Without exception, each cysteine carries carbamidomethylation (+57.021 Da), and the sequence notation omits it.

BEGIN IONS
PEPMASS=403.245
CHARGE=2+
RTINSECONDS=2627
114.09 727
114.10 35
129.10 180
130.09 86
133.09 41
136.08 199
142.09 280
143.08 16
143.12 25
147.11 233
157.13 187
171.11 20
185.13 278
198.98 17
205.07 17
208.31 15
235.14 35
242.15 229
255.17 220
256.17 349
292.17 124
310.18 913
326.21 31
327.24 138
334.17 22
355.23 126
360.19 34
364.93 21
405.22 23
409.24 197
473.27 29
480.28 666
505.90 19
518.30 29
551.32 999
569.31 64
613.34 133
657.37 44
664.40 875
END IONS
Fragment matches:
147.11  y1 +K
310.18  y2 +Y
409.24  y3 +V
480.28  y4 +A
551.32  y5 +A
664.40  y6 +L
142.09  b1 +(+42.01)-V
255.17  b2 +L
326.21  b3 +A
129.10  y1-H2O
130.09  y1-NH3
292.17  y2-H2O
114.09  a1
143.08  internal-AA
143.12  internal-AV-CO
157.13  internal-LA-CO
171.11  internal-AV
185.13  internal-LA
242.15  internal-AAV
256.17  internal-LAA
355.23  internal-LAAV
405.22  internal-AAVY
136.08  immonium Y
Assignment: (+42.01)-VLAAVYK (0.99)
Modifications: acetylation on the N-terminus; Molecular formula: C39H64N8O10; Theoretical neutral mass: 804.4745 Da; Explained intensity: 91%; Cleavages seen: 6 of 6; Precursor neutral mass: 804.475 Da; Stretches of unproven order: none

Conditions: Organism of origin: Homo sapiens. Proteins were subjected to digestion with trypsin. The technique used to fragment the peptides was HCD.